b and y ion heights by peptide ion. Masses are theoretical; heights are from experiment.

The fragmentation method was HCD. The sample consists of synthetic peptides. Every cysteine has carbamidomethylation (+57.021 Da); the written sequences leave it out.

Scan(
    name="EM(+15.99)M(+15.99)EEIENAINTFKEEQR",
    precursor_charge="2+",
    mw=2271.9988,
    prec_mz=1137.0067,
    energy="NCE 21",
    ms2=[
    (1478.72, 666, "y(12)"),
    (1349.68, 666, "y(11)"),
    (1164.60, 333, "y(9)"),
    (1072.49, 333, "y(17)++"),
    (1051.52, 999, "y(8)"),
    (998.97, 333, "y(16)++"),
    (924.33, 333, "b(7)"),
    (795.29, 333, "b(6)"),
    (689.36, 666, "y(5)"),
    (561.26, 666, "y(4)"),
    (432.22, 333, "y(3)"),
    (303.18, 666, "y(2)")
]
)

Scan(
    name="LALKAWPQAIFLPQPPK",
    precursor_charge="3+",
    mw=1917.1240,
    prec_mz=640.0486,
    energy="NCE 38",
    ms2=[
    (1235.71, 10, "y(11)"),
    (1092.66, 20, "b(10)"),
    (1010.60, 30, "y(9)"),
    (979.57, 80, "b(9)"),
    (939.57, 40, "y(8)"),
    (908.54, 30, "b(8)"),
    (826.48, 120, "y(7)"),
    (780.48, 20, "b(7)"),
    (683.42, 130, "b(6)"),
    (679.41, 80, "y(6)"),
    (566.33, 250, "y(5)"),
    (497.34, 50, "b(5)"),
    (490.29, 30, "b(9)++"),
    (469.28, 10, "y(4)"),
    (454.77, 50, "b(8)++"),
    (426.31, 20, "b(4)"),
    (390.74, 30, "b(7)++"),
    (342.22, 110, "b(6)++"),
    (341.22, 999, "y(3)"),
    (298.21, 10, "b(3)"),
    (283.67, 20, "y(5)++"),
    (244.17, 190, "y(2)"),
    (185.13, 110, "b(2)"),
    (147.11, 40, "y(1)")
]
)

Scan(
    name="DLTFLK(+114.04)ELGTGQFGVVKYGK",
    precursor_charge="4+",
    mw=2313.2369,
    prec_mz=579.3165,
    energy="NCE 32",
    ms2=[
    (1082.60, 150, "y(10)"),
    (961.50, 160, "b(7)"),
    (919.51, 260, "y(16)++"),
    (897.52, 609, "y(8)"),
    (862.97, 360, "y(15)++"),
    (750.45, 709, "y(7)"),
    (741.90, 220, "y(14)++"),
    (696.05, 120, "y(18)+++"),
    (693.43, 120, "y(6)"),
    (677.38, 400, "y(13)++"),
    (662.37, 190, "y(17)+++"),
    (620.84, 999, "y(12)++"),
    (613.34, 120, "y(16)+++"),
    (594.36, 440, "y(5)"),
    (592.33, 180, "y(11)++"),
    (590.32, 90, "b(5)"),
    (575.65, 150, "y(15)+++"),
    (541.80, 390, "y(10)++"),
    (495.29, 250, "y(4)"),
    (477.23, 70, "b(4)"),
    (449.26, 170, "y(8)++"),
    (375.73, 120, "y(7)++"),
    (367.20, 300, "y(3)"),
    (330.17, 250, "b(3)"),
    (229.12, 539, "b(2)"),
    (204.13, 240, "y(2)"),
    (147.11, 130, "y(1)")
]
)

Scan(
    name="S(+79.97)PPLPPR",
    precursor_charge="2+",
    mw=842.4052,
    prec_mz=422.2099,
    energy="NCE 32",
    ms2=[
    (579.36, 999, "y(5)"),
    (482.31, 569, "y(4)"),
    (369.22, 490, "y(3)"),
    (338.71, 100, "y(6)++"),
    (290.18, 60, "y(5)++"),
    (272.17, 50, "y(2)"),
    (175.12, 120, "y(1)")
]
)

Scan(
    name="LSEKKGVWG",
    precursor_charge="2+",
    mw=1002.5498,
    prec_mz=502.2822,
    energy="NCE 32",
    ms2=[
    (890.47, 490, "y(8)"),
    (803.44, 280, "y(7)"),
    (742.45, 290, "b(7)"),
    (674.40, 290, "y(6)"),
    (643.38, 60, "b(6)"),
    (586.36, 60, "b(5)"),
    (546.30, 190, "y(5)"),
    (464.77, 140, "b(8)++"),
    (445.74, 999, "y(8)++"),
    (402.22, 80, "y(7)++"),
    (337.70, 30, "y(6)++"),
    (262.12, 370, "y(2)"),
    (201.12, 200, "b(2)")
]
)

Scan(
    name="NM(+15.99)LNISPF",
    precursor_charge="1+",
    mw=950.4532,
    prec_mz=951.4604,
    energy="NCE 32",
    ms2=[
    (689.33, 100, "b(6)"),
    (602.30, 320, "b(5)"),
    (489.21, 549, "b(4)"),
    (375.17, 460, "b(3)"),
    (350.17, 110, "y(3)"),
    (263.14, 280, "y(2)"),
    (262.09, 999, "b(2)"),
    (166.09, 30, "y(1)")
]
)

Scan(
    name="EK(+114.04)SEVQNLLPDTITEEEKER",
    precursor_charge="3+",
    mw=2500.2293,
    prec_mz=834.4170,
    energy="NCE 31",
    ms2=[
    (1459.73, 80, "y(12)"),
    (1346.64, 999, "y(11)"),
    (1249.59, 80, "y(10)"),
    (1155.60, 100, "b(9)"),
    (1134.56, 120, "y(9)"),
    (1065.53, 100, "y(18)++"),
    (1042.52, 140, "b(8)"),
    (1033.52, 80, "y(8)"),
    (1022.02, 20, "y(17)++"),
    (957.49, 20, "y(16)++"),
    (929.43, 240, "b(7)"),
    (920.43, 380, "y(7)"),
    (907.96, 50, "y(15)++"),
    (843.93, 20, "y(14)++"),
    (819.38, 90, "y(6)"),
    (815.39, 90, "b(6)"),
    (791.41, 20, "b(13)++"),
    (730.37, 150, "y(12)++"),
    (690.34, 70, "y(5)"),
    (687.33, 70, "b(5)"),
    (673.83, 719, "y(11)++"),
    (625.30, 40, "y(10)++"),
    (588.26, 30, "b(4)"),
    (567.79, 70, "y(9)++"),
    (561.30, 60, "y(4)"),
    (521.76, 70, "b(8)++"),
    (517.26, 20, "y(8)++"),
    (465.22, 170, "b(7)++"),
    (460.72, 30, "y(7)++"),
    (459.22, 40, "b(3)"),
    (432.26, 50, "y(3)"),
    (408.20, 20, "b(6)++"),
    (372.19, 70, "b(2)"),
    (304.16, 20, "y(2)"),
    (175.12, 50, "y(1)")
]
)

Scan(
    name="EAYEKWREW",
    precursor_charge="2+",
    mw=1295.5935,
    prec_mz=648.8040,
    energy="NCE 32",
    ms2=[
    (1167.56, 30, "y(8)"),
    (1096.52, 330, "y(7)"),
    (1092.51, 30, "b(8)"),
    (963.47, 20, "b(7)"),
    (933.46, 659, "y(6)"),
    (807.37, 40, "b(6)"),
    (804.42, 809, "y(5)"),
    (676.32, 999, "y(4)"),
    (584.28, 290, "y(8)++"),
    (548.76, 360, "y(7)++"),
    (546.76, 200, "b(8)++"),
    (493.19, 50, "b(4)"),
    (490.24, 360, "y(3)"),
    (482.24, 50, "b(7)++"),
    (467.23, 70, "y(6)++"),
    (402.71, 170, "y(5)++"),
    (364.15, 140, "b(3)"),
    (334.14, 10, "y(2)"),
    (205.10, 130, "y(1)"),
    (201.09, 350, "b(2)")
]
)

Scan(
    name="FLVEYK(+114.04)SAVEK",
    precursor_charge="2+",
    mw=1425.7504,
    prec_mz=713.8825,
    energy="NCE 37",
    ms2=[
    (1166.61, 260, "y(9)"),
    (1067.54, 400, "y(8)"),
    (938.49, 370, "y(7)"),
    (775.43, 270, "y(6)"),
    (533.29, 390, "y(5)"),
    (446.26, 180, "y(4)"),
    (375.22, 140, "y(3)"),
    (360.23, 100, "b(3)"),
    (276.16, 210, "y(2)"),
    (261.16, 999, "b(2)"),
    (147.11, 440, "y(1)")
]
)

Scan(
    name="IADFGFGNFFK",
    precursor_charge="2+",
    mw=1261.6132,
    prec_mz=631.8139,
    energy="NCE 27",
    ms2=[
    (1149.54, 490, "y(10)"),
    (1078.50, 999, "y(9)"),
    (969.45, 20, "b(9)"),
    (963.47, 420, "y(8)"),
    (816.40, 829, "y(7)"),
    (759.38, 230, "y(6)"),
    (651.31, 20, "b(6)"),
    (612.31, 290, "y(5)"),
    (575.27, 10, "y(10)++"),
    (555.29, 40, "y(4)"),
    (504.25, 40, "b(5)"),
    (482.24, 60, "y(8)++"),
    (447.22, 40, "b(4)"),
    (441.25, 60, "y(3)"),
    (300.16, 589, "b(3)"),
    (294.18, 100, "y(2)"),
    (185.13, 579, "b(2)"),
    (147.11, 70, "y(1)")
]
)